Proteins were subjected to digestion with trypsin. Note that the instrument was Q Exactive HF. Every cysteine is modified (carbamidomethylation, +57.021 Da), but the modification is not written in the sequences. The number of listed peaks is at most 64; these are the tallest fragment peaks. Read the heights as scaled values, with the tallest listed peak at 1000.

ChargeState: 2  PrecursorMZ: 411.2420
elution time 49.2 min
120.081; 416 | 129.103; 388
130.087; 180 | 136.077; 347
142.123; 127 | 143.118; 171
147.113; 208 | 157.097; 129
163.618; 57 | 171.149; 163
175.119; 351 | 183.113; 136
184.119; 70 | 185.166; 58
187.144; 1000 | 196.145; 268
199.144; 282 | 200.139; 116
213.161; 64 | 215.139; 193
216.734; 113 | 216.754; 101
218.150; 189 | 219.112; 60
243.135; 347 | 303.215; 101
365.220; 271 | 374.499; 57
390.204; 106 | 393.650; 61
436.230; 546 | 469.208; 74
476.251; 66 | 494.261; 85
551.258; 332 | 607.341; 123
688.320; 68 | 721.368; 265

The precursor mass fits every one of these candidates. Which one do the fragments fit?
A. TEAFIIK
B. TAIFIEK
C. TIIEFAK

TIIEFAK, option C. Matched b and y fragment ions: 1 for A, 1 for B and 6 for C.

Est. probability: 0.99
Peaks accounted for:
147.11 y1
218.15 y2
365.22 y3
494.26 y4
607.34 y5
215.14 b2
129.10 y1-H2O
130.09 y1-NH3
200.14 y2-H2O
476.25 y4-H2O
187.14 a2
390.20 int. IEF
120.08 imm. F